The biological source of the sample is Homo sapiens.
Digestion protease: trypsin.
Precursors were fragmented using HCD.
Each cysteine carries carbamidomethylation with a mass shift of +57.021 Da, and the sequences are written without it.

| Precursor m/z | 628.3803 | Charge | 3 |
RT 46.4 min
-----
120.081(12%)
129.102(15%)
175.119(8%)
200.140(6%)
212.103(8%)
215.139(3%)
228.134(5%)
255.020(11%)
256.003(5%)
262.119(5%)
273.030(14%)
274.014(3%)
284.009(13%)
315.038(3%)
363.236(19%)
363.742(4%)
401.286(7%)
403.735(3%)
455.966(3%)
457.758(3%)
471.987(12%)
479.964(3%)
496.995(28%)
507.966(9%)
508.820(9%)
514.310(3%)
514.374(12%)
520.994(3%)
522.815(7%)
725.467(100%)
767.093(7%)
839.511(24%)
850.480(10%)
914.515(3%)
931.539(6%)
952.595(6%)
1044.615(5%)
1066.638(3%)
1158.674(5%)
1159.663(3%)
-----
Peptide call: KALKQTFNLNPNLILR
How sure: 0.99
PTMs: none
Chemical formula: C86H147N25O22
Precursor mass error: +2.0 ppm
Species: Homo sapiens
Observed mass: 1882.119 Da
Fragment assignments: immonium F at 120.08, y1+ at 175.12, b2+ at 200.14, internal NP at 212.10, internal NL at 228.13, internal FN at 262.12, y6++ at 363.24, y3+ at 401.29, b8-NH3++ at 457.76, y4+ at 514.37, b9++ at 522.82, y6+ at 725.47, y7+ at 839.51, b8-NH3+ at 914.52, b8+ at 931.54, y8+ at 952.60, b9+ at 1044.62, y9+ at 1066.64, b10+ at 1158.67